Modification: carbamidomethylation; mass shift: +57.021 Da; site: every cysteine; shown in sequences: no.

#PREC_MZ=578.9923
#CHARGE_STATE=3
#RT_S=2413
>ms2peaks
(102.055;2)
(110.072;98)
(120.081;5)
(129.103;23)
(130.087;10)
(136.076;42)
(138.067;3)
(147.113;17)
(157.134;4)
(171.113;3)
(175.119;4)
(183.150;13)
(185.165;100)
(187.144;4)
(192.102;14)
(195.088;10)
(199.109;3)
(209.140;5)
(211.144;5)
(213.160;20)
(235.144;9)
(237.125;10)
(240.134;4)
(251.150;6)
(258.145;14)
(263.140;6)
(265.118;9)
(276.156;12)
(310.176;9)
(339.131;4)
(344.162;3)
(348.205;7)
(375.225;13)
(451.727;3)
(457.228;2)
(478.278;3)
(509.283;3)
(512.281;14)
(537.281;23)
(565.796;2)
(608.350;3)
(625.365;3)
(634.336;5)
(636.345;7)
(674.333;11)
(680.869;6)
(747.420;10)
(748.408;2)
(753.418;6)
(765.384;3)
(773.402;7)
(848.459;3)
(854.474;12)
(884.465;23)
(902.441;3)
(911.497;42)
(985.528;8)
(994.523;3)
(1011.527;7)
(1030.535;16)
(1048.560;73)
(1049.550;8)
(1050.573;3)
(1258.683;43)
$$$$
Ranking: {"IVYTPLHGTGALHVEK": "99%"}
Chemical formula: C80H127N21O22; Precursor mass error: +5.0 ppm; Explained intensity: 77%; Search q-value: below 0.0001; From protein: Phospho-sugar mutase (pgcA, A0A0B7H150); Precursor neutral mass: 1733.955 Da; Residues the ladder does not order: I1-V2, Y3-T4, P5-L6, G10-A11
Matched peaks: 102.06 is imm(E); 110.07 is imm(H); 129.10 is y1-H2O; 130.09 is y1-NH3; 136.08 is imm(Y); 147.11 is y1; 171.11 is TP-CO internal; 183.15 is PL-CO internal; 185.17 is a2; 195.09 is HG internal; 199.11 is TP internal; 211.14 is PL internal; 213.16 is b2; 235.14 is VY-CO internal; 237.13 is YT-CO internal; 251.15 is LH internal; 258.15 is y2-H2O; 263.14 is VY internal; 265.12 is YT internal; 276.16 is y2; 348.21 is PLH internal; 375.23 is y3; 512.28 is y4; 608.35 is y5-NH3; 625.37 is y5; 680.87 is b13++; 753.42 is y7; 854.47 is y8; 911.50 is y9; 1030.54 is y10-H2O; 1048.56 is y10; 1258.68 is y12

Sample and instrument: The sample: material: cell pellet. Digestion: trypsin. The experiment used Q Exactive as its mass spectrometer.